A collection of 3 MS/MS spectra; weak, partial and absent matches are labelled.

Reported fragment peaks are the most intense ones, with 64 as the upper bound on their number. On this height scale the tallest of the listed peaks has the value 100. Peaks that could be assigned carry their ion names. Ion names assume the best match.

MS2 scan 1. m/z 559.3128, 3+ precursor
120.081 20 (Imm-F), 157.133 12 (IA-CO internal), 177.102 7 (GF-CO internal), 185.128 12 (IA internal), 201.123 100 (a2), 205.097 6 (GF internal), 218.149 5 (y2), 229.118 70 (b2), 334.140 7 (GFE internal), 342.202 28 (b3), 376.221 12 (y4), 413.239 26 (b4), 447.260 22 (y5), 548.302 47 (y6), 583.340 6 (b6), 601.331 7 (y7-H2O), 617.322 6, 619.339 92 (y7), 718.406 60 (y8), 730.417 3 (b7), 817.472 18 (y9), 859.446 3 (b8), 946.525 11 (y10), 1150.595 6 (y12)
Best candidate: DLIALGFEVVATAGTAK [confident]

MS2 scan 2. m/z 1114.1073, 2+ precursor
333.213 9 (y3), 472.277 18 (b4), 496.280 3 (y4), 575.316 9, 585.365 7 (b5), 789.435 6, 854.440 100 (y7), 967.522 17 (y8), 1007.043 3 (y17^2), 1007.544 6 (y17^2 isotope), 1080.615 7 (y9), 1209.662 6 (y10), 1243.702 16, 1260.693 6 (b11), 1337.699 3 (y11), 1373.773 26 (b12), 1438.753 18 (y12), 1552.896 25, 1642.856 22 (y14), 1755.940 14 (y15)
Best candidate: TLKELGFTQEIIPNFYSVK [tentative]; TLKEIGFTQEIIPNFYSVK [tentative]

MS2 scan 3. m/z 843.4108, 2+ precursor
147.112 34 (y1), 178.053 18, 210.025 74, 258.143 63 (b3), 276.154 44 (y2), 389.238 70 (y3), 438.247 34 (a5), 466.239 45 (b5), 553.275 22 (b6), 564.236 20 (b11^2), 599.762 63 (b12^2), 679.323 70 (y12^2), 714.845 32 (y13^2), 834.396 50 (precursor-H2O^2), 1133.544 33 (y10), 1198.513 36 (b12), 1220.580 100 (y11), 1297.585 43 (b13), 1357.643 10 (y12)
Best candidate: SGIAHSMEEANAVLEK [confident]

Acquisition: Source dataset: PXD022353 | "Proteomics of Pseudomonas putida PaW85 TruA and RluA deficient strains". The specimen is from Pseudomonas putida KT2440. For digestion, trypsin was used. Spectra were acquired on LTQ Orbitrap XL.